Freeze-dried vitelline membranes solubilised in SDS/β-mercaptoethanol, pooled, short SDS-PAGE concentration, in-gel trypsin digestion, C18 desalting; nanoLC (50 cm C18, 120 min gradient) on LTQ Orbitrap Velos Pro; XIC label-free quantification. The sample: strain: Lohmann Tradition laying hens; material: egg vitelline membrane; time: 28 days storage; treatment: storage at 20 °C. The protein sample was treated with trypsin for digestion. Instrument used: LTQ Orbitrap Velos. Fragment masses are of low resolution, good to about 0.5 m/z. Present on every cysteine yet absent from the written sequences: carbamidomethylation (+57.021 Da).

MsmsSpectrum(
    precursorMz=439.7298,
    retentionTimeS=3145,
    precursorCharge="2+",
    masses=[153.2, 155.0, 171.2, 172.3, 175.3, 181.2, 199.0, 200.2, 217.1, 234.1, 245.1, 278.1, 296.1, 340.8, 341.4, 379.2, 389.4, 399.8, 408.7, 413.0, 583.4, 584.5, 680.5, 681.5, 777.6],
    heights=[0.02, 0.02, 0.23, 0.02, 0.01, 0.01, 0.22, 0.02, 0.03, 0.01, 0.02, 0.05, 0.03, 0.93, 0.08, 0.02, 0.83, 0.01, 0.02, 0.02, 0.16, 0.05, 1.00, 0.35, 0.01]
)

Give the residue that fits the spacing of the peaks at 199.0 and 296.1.
The spacing of 97.1 matches proline (P), whose residue mass is 97.1.

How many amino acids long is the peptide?
A total of 8 residues.

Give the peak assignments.
y1 = 175.3, y5 = 583.4, y6 = 680.5, y6(2+) = 340.8, y7(2+) = 389.4, b2 = 199.0, b3 = 296.1, b3-18 = 278.1, a2 = 171.2, y5 13C = 584.5, y6 13C = 681.5

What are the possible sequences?
TPPFGGFR
Confidence: very high, 99%

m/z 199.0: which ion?
Peak at m/z 199.0, assigned b2: the first 2 residues (TP), charge 1+.